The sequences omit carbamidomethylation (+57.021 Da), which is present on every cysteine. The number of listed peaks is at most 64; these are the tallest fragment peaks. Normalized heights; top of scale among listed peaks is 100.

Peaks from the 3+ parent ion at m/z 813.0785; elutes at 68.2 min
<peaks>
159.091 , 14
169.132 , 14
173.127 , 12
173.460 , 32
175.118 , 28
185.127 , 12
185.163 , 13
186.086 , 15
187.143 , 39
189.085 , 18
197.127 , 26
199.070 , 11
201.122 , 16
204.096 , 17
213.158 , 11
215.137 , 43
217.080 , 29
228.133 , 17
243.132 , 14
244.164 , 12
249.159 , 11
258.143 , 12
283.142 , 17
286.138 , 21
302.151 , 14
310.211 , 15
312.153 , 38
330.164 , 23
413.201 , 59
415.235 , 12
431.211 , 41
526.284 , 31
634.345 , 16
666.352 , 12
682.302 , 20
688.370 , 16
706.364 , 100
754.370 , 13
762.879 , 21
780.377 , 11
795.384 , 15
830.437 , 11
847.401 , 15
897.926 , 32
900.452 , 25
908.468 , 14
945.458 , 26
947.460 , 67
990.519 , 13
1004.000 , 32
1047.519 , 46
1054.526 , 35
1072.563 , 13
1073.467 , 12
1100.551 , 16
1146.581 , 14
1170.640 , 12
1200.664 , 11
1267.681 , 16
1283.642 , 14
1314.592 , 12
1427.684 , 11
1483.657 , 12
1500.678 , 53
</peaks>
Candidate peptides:
1) DTLTIVTADHSHVFSFGGYTLR 99%
Mods: none; Elemental formula: C110H165N29O34; Matched intensity: 52%; Neutral mass: 2436.214 Da
Labelled peaks: 947.460 is y17++; 413.201 is b4-H2O; 1047.519 is y9; 215.137 is int TL; 431.211 is b4; 187.143 is int TL-CO; 312.153 is b3-H2O; 1054.526 is y19++; 897.926 is y16++; 1004.000 is y18++; 526.284 is b5-H2O; 217.080 is b2; 175.118 is y1; 197.127 is int TL-H2O; 900.452 is y8; 330.164 is b3; 189.085 is a2; 201.122 is int VT; 847.401 is y15++; 1146.581 is y10; 1283.642 is y11; 185.163 is int IV-CO; 754.370 is y13++; 666.352 is y6; 173.127 is int VT-CO; 199.070 is b2-H2O; 213.158 is int IV

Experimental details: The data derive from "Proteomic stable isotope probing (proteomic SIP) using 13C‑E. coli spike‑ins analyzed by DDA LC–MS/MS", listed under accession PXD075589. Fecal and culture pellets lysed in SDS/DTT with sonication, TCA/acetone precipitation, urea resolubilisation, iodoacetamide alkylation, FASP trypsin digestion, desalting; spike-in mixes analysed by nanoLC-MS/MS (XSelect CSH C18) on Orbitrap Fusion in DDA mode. Conditions of this sample: organism: mouse gut microbiome with Escherichia coli spike-in; material: feces peptides spiked with E. coli peptides; treatment: 13C-labeled E. coli peptide spike-in; dose: 50 atom% 13C. The digesting enzyme was trypsin. MS/MS on Orbitrap Fusion, fragmentation by HCD.